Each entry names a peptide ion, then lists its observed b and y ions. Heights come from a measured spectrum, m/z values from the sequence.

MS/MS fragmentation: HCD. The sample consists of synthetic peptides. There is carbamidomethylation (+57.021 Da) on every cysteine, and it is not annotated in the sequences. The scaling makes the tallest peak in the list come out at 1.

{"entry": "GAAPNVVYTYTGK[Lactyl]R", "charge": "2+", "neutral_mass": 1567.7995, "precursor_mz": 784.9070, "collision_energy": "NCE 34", "mass": [129.066,175.119,200.103,297.156,375.235,432.257,510.267,533.304,609.336,685.359,696.367,797.415,960.479,1059.547,1158.615,1272.658,1369.711], "abundance": [0.071,0.312,0.046,0.024,0.020,0.043,0.038,0.089,0.037,0.045,0.135,0.404,1.000,0.908,0.252,0.179,0.158], "ann": ["b2","y1","b3","b4","y2","y3","b6","y4","b7","y11^2+","y5","y6","y7","y8","y9","y10","y11"]}

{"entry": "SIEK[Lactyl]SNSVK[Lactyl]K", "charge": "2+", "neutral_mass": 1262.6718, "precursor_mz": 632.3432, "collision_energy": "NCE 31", "mass": [147.113,201.123,324.190,330.166,347.229,366.182,367.706,409.698,446.297,467.764,530.282,532.285,533.329,588.827,617.314,647.372,731.357,734.404,818.389,934.520,1063.563,1117.573,1176.647], "abundance": [0.418,0.764,0.004,0.381,0.700,0.001,0.004,0.001,0.145,0.111,0.092,0.083,0.221,0.018,0.019,0.292,0.014,1.000,0.015,0.490,0.752,0.004,0.002], "ann": ["y1","b2","y5^2+","b3","y2","b6^2+","y6^2+","b7^2+","y3","y7^2+","b4","y8^2+","y4","y9^2+","b5","y5","b6","y6","b7","y7","y8","b9","y9"]}

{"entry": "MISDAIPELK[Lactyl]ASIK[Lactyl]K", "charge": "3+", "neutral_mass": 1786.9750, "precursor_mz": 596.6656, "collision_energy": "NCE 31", "mass": [147.113,245.132,332.164,347.229,409.753,447.191,460.313,466.295,518.228,547.345,579.342,618.382,631.312,728.365,818.498,857.407,931.582,970.491,1060.625,1157.678], "abundance": [0.357,0.335,0.075,0.384,0.052,0.065,0.126,0.154,0.375,0.539,1.000,0.612,0.266,0.013,0.349,0.036,0.301,0.013,0.068,0.423], "ann": ["y1","b2","b3","y2","y6^2+","b4","y3","y7^2+","b5","y4","y9^2+","y5","b6","b7","y6","b8","y7","b9","y8","y9"]}

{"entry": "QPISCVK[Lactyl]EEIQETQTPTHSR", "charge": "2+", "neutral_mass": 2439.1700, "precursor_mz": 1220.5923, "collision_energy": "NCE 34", "mass": [175.119,339.203,597.310,927.464,1184.565,1297.650,1426.692,1555.735], "abundance": [0.788,0.476,1.000,0.883,0.983,0.707,0.598,0.749], "ann": ["y1","b3","y5","y8","y10","y11","y12","y13"]}

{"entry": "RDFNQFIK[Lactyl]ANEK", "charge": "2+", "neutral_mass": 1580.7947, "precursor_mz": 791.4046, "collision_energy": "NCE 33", "mass": [147.113,272.135,276.155,390.198,461.233,461.235,533.247,661.305,661.352,808.374,921.458,1121.574,1192.611,1306.654,1435.696], "abundance": [0.881,0.095,0.260,0.550,0.537,0.537,0.168,0.355,0.321,0.434,1.000,0.764,0.502,0.319,0.229], "ann": ["y1","b2","y2","y3","b7^2+","y4","b4","b5","y5","b6","b7","b8","b9","b10","b11"]}

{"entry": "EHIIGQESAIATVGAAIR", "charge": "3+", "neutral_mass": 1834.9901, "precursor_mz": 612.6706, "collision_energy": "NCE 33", "mass": [175.119,267.109,288.203,359.240,380.193,404.203,430.277,447.719,483.238,487.299,493.277,550.298,586.367,678.357,687.415,758.452,807.400,871.536,894.432,942.573,965.469,1078.553], "abundance": [0.495,0.200,0.107,0.095,0.211,0.073,0.161,0.049,0.043,1.000,0.120,0.075,0.821,0.185,0.514,0.728,0.078,0.158,0.110,0.050,0.374,0.054], "ann": ["y1","b2","y2","y3","b3","b7^2+","y4","b8^2+","b9^2+","y5","b4","b5","y6","b6","y7","y8","b7","y9","b8","y10","b9","b10"]}

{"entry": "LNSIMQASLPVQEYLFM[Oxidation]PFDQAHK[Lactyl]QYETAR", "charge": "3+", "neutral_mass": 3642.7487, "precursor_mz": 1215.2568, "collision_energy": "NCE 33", "mass": [175.119,228.134,246.156,315.166,347.204,428.250,476.246,639.310,652.323,767.368,831.897,967.484,1104.543,1175.580,1181.544,1303.639,1343.634,1418.666,1662.787], "abundance": [0.558,0.547,0.087,0.842,0.298,0.151,0.242,0.289,0.122,0.498,0.438,0.491,0.465,0.358,0.174,0.739,0.225,0.156,1.000], "ann": ["y1","b2","y2","b3","y3","b4","y4","y5","y10^2+","y6","y13^2+","y7","y8","y9","y18^2+","y10","y21^2+","y11","y13"]}

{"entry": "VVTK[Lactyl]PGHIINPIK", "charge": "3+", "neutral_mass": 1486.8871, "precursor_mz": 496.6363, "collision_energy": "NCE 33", "mass": [147.113,199.144,260.197,300.192,357.250,417.763,446.274,471.293,494.801,500.308,584.377,594.859,645.382,694.917,697.461,834.520,891.541,988.594,1188.710], "abundance": [0.213,0.216,0.033,0.013,0.143,0.081,0.049,0.135,0.469,0.018,0.144,0.128,0.093,0.062,0.111,0.066,0.055,1.000,0.013], "ann": ["y1","b2","y2","b3","y3","y7^2+","y8^2+","y4","y9^2+","b4","y5","y10^2+","y11^2+","y12^2+","y6","y7","y8","y9","y10"]}

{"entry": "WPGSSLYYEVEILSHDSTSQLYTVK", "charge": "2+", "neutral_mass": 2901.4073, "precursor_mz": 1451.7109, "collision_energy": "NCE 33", "mass": [147.113,246.181,284.139,341.161,347.229,428.193,510.292,515.225,623.376,751.435,791.372,838.467,939.515,1026.547,1083.478,1141.573,1182.547,1278.632,1281.634,1311.589,1365.664,1478.749,1591.833,1720.875], "abundance": [0.482,0.499,0.231,0.313,0.970,0.286,0.887,0.262,0.436,0.224,0.264,0.427,0.288,0.797,0.315,0.727,0.220,0.548,0.208,0.268,1.000,0.589,0.184,0.305], "ann": ["y1","y2","b2","b3","y3","b4","y4","b5","y5","y6","b7","y7","y8","y9","b9","y10","b10","y11","y22^2+","b11","y12","y13","y14","y15"]}

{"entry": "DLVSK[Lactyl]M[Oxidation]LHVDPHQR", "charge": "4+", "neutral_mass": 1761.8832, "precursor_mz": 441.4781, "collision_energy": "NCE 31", "mass": [175.119,220.622,229.118,269.148,303.178,326.662,328.187,338.176,415.219,438.231,440.236,444.725,450.231,479.242,512.265,537.289,574.785,613.808,615.335,652.316,674.843,718.359,751.385,875.454,1001.528], "abundance": [0.665,0.155,0.698,1.000,0.304,0.048,0.159,0.272,0.101,0.034,0.253,0.141,0.208,0.225,0.146,0.630,0.155,0.199,0.012,0.156,0.181,0.286,0.085,0.028,0.013], "ann": ["y1","y3^2+","b2","y4^2+","y2","y5^2+","b3","b8^3+","b4","b7^2+","y3","y7^2+","y10^3+","y11^3+","y12^3+","y4","y9^2+","b10^2+","b5","y5","y10^2+","y11^2+","y6","b7","y8"]}

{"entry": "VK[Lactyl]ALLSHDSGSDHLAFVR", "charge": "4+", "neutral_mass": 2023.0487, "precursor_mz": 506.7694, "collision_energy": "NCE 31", "mass": [175.119,211.132,248.150,274.187,300.192,371.229,371.722,411.248,421.256,428.214,447.550,468.761,472.751,473.900,476.560,484.313,492.293,501.262,511.595,512.277,514.255,535.274,544.778,551.950,575.629,602.291,605.377,641.817,642.334,670.821,684.429,710.347,714.337,742.436,770.879,821.488,827.421,857.463,862.939,925.476,936.515,1001.516,1080.568,1088.548,1203.575,1282.627,1340.634], "abundance": [0.430,0.021,0.032,0.058,0.410,0.151,0.304,0.060,0.302,0.077,0.194,0.010,0.008,0.073,0.207,0.064,1.000,0.103,0.017,0.022,0.291,0.033,0.165,0.202,0.557,0.268,0.421,0.088,0.201,0.372,0.021,0.077,0.355,0.106,0.369,0.006,0.158,0.034,0.073,0.145,0.003,0.009,0.014,0.088,0.052,0.056,0.006], "ann": ["y1","y3^2+","y6^3+","y2","b2","b3","y6^2+","b7^2+","y3","b12^3+","y12^3+","b8^2+","y8^2+","b13^3+","y13^3+","b4","y4","y9^2+","b14^3+","b9^2+","y14^3+","b15^3+","y10^2+","y15^3+","y16^3+","y11^2+","y5","b12^2+","y17^3+","y12^2+","b6","b13^2+","y13^2+","y6","y14^2+","b7","y15^2+","y7","y16^2+","b17^2+","b8","y9","b10","y10","y11","b12","y12"]}

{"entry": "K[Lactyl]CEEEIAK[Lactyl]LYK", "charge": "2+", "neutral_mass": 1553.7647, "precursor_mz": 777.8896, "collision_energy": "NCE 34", "mass": [147.113,310.176,423.260,623.376,694.413,807.497,936.540,1065.583,1194.625], "abundance": [0.577,0.670,0.584,0.539,0.802,0.384,0.404,0.513,1.000], "ann": ["y1","y2","y3","y4","y5","y6","y7","y8","y9"]}

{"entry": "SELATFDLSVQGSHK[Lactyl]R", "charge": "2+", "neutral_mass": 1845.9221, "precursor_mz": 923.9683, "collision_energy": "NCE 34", "mass": [175.119,217.082,330.166,375.235,401.203,502.251,656.347,784.406,883.474,970.506,1083.591,1198.617,1345.686,1446.734,1517.771], "abundance": [0.900,0.763,0.916,0.144,0.234,0.245,0.549,0.518,0.543,1.000,0.649,0.817,0.656,0.804,0.410], "ann": ["y1","b2","b3","y2","b4","b5","y5","y6","y7","y8","y9","y10","y11","y12","y13"]}